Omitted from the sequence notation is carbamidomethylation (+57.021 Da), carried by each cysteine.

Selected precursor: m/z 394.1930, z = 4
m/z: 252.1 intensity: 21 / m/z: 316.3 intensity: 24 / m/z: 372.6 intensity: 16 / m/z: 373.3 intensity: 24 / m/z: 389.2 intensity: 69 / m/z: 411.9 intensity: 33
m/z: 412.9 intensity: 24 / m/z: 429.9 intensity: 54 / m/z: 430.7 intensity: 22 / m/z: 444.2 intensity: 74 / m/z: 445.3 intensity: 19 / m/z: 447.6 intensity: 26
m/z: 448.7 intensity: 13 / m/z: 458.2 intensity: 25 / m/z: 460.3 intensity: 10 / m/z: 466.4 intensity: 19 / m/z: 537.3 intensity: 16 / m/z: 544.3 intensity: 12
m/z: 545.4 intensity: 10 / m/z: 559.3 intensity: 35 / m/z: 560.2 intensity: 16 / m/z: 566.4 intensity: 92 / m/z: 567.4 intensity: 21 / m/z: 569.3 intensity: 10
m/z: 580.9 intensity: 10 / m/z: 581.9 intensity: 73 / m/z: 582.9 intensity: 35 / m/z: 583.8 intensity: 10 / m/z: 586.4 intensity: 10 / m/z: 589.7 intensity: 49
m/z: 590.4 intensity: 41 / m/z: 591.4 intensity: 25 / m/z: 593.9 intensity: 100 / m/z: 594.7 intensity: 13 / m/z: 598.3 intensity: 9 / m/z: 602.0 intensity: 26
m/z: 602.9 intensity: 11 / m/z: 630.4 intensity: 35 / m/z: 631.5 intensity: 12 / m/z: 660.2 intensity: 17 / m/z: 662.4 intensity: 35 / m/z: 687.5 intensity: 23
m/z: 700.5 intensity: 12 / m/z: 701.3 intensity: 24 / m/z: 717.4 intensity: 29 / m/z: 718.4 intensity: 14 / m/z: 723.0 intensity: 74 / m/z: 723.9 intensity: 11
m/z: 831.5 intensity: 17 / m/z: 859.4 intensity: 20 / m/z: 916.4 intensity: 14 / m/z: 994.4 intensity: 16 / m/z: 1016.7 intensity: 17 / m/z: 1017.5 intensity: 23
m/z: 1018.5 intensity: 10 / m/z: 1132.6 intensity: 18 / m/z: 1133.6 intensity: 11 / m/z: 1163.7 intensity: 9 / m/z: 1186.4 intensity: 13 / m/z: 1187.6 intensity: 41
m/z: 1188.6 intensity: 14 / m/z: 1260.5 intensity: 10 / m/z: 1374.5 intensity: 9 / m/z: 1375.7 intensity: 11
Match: YAHLGTGNYHAGNAK (99%)
Monoisotopic mass: 1572.7433 Da; Precursor mass error: -0.3 ppm; Matched intensity: 48%; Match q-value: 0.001; Measured neutral mass: 1572.743 Da
Matched peaks: 252.1 = c_2+; 316.3 = z_3+; 372.6 = z_7++; 389.2 = c_3+; 429.9 = z_8++; 444.2 = z_5+; 458.2 = z_9++; 537.3 = z_11++; 559.3 = c_5+; 566.4 = c_10++; 593.9 = z_12++; 602.0 = c_11++ or y_12++; 630.4 = c_12++; 662.4 = z_13++; 687.5 = c_13++; 717.4 = c_7+; 723.0 = c_14++; 831.5 = c_8+; 994.4 = c_9+

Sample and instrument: Digestion enzyme: trypsin. The instrument in this experiment was LTQ Orbitrap Velos; ions were fragmented by ETD. Fragment masses are of low resolution, good to about 0.5 m/z.